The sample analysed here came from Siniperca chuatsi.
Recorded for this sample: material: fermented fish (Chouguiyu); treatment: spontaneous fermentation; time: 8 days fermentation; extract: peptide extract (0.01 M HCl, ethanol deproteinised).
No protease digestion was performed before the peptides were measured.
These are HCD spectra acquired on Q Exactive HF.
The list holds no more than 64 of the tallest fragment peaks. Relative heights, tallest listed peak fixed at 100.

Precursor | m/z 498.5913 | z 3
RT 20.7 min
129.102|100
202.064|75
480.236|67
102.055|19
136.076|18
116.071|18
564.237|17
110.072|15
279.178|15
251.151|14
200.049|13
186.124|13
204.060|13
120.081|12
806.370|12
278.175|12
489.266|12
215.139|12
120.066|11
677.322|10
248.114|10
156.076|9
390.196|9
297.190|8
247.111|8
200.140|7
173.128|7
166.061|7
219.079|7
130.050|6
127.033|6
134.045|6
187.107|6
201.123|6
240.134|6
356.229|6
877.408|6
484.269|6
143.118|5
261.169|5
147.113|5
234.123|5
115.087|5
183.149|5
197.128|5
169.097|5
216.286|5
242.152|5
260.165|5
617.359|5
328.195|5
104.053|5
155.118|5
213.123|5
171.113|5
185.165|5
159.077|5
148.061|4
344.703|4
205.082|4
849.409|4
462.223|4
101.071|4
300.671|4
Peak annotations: y1 +D 134.045; y2 +A 205.082; y4 +GK 390.196; y5 +V 489.266; y6 +K 617.359; y7++ +A 344.703; b4 564.237; b5 +L 677.322; b6 +E 806.370; b7 +A 877.408; y6-NH3++ 300.671; a1 102.055; a7 849.409; Imm-Y 136.076
Proposed sequence: ERYDLEAKVGKAD
How sure: near certain, 99%
Lower-ranked matches: none close
Elemental formula: C64H104N18O23; Monoisotopic mass: 1492.7522 Da; Matched intensity: 18%; Backbone bonds with an ion: 8 of 12; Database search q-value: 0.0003; Protein: Troponin I (B9VJM2); Precursor neutral mass: 1492.752 Da; Residues the ladder does not order: E1-D4, G10-K11